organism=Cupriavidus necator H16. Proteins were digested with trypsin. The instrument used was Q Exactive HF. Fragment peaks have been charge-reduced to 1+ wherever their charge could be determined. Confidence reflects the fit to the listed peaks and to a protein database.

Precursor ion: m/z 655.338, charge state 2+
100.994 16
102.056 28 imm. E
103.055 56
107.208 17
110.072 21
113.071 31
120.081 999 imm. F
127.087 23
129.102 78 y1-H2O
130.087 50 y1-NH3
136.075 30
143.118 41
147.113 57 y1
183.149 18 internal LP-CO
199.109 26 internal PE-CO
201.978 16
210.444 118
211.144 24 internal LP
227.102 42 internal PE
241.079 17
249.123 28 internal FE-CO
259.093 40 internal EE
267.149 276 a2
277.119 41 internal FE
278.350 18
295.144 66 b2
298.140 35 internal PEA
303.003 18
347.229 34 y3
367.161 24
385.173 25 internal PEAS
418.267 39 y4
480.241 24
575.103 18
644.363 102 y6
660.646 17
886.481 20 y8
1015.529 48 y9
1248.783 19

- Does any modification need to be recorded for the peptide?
  No, none to report.

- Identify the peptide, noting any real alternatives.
  FFEELPEASLK
Reliability: firm, 99%

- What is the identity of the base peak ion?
  That peak, m/z 120.081, is imm. F: the immonium ion of phenylalanine.

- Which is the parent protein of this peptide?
  DNA 3'-5' helicase (uvrD2, Q0K842), residues 661 to 671.

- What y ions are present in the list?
  y1, y3, y4, y6, y8 and y9.

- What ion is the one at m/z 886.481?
  The annotation at m/z 886.481 is y8, which stands for the last 8 residues (ELPEASLK), charge 1+.